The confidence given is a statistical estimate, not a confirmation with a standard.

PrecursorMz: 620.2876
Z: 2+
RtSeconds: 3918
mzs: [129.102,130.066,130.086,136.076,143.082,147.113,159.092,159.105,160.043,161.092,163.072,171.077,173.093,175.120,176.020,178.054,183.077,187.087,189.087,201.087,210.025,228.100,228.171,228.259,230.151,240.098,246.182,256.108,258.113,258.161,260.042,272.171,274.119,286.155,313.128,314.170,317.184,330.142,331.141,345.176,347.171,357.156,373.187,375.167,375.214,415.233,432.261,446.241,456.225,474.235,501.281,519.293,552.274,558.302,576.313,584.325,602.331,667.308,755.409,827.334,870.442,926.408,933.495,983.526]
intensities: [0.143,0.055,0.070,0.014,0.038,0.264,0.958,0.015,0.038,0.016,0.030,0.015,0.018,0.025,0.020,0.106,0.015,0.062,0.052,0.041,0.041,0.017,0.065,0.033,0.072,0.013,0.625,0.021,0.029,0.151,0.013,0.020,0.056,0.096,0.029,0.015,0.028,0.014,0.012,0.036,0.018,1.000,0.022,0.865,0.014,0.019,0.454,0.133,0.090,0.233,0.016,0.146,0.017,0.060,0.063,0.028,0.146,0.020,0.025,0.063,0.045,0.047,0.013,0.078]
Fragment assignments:
173.09: a2
175.12: y1
183.08: b2-H2O
201.09: b2
286.16: y2-H2O
314.17: b3
552.27: y4
667.31: y5
827.33: y6
926.41: y7
Putative peptide: EAIVC[Carbamidomethyl]DFTER
Confidence: 90%
Competing matches: -
Modified residues: carbamidomethylation on C5
Elemental formula: C52H82N14O19S
Monoisotopic mass: 1238.5601 Da
Precursor error: +0.4 ppm
Explained intensity: 5%
Measured neutral mass: 1238.561 Da
Stretches of unproven order: E1-A2, F7-E9

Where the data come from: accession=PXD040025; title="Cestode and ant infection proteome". The origin of the sample is Temnothorax nylanderi. Peptides were produced with trypsin as the protease. Mass spectrometer Q Exactive HF, fragmentation HCD.